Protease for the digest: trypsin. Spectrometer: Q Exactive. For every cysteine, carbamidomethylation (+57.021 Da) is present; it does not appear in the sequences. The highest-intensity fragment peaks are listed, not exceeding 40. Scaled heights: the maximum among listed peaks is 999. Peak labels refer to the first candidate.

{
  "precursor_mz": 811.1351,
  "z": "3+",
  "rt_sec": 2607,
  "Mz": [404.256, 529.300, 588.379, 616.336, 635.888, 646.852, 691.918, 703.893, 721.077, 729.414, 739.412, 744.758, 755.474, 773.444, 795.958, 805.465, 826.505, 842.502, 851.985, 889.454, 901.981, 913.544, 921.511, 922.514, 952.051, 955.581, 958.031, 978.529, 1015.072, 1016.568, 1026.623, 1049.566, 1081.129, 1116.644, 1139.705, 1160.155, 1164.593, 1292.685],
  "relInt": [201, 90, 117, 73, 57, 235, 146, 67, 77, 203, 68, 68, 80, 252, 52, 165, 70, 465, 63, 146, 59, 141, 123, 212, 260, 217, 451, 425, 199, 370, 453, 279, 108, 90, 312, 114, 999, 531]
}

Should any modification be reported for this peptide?
No modification to report.

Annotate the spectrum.
y4 404.26
y6 +AL 588.38
y9 +GFE 921.51
y10 +G 978.53
y11 +A 1049.57
y12 +D 1164.59
y13 +K 1292.69
y13²⁺ 646.85
y17²⁺ 851.99
y19²⁺ +SL 952.05
y20²⁺ +E 1016.57
y23³⁺ +SAK 773.44
b5 529.30
b6 +S 616.34
b7 +L 729.41
b8 +L 842.50
b9 +L 955.58
b10 +A 1026.62
b11 +L 1139.71
b13²⁺ +KD 691.92
b18²⁺ 922.51
b19²⁺ +A 958.03
precursor-NH3³⁺ 805.47

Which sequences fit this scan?
LSAKESLLLALKDAGGFEALVTGK (0.99)